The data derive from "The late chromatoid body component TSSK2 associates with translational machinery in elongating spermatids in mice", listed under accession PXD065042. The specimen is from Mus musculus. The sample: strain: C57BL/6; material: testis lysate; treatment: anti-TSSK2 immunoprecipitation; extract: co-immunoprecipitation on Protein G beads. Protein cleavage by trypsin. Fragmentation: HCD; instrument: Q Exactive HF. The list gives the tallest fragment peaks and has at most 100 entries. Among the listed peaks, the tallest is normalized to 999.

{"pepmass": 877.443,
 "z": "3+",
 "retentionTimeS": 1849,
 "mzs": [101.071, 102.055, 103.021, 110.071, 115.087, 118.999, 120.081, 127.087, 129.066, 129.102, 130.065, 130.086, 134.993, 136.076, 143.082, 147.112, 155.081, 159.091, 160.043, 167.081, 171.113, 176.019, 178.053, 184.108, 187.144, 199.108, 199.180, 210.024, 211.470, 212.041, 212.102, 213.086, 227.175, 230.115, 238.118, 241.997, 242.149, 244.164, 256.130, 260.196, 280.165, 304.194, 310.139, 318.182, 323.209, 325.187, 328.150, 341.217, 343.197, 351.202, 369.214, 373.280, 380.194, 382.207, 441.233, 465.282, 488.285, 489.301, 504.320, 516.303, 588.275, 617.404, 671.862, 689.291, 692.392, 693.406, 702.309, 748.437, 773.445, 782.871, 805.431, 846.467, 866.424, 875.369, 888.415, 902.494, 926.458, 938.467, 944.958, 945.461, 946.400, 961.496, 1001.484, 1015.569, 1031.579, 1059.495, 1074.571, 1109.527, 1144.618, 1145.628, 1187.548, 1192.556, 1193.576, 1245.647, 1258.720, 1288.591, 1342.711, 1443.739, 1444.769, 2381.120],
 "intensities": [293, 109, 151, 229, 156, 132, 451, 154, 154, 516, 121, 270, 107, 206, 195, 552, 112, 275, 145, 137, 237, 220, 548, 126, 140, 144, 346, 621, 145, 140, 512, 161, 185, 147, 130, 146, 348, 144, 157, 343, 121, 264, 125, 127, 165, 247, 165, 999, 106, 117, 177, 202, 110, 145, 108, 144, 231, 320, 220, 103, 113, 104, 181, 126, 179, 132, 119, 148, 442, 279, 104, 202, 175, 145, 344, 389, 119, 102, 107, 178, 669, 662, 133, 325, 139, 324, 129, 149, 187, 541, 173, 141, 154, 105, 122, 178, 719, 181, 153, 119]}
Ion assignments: 147.11 [y1], 260.20 [y2], 489.30 [y4], 773.45 [y7], 902.49 [y8], 1015.57 [y9], 1144.62 [y10], 1245.65 [y11], 1342.71 [y12], 671.86 [y12^2], 129.07 [b2], 689.29 [b7], 875.37 [b8], 946.40 [b9], 1059.50 [b10], 1187.55 [b11], 1288.59 [b12], 129.10 [y1-H2O], 130.09 [y1-NH3], 101.07 [a2], 230.12 [a3], 310.14 [int(PTE-H2O)], 325.19 [int(LQT-H2O)], 328.15 [int(PTE)], 343.20 [int(LQT)], 441.23 [int(PTEL)], 102.06 [E immonium], 159.09 [W immonium]
Putative IDs:
1. GAEGKDMWALQTPTELEGNITQIK [secure]
Modifications: none; Molecular formula: C114H184N30O39S; Theoretical neutral mass: 2629.3058 Da; Cleavages seen: 15 of 23; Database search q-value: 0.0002; Neutral mass: 2629.307 Da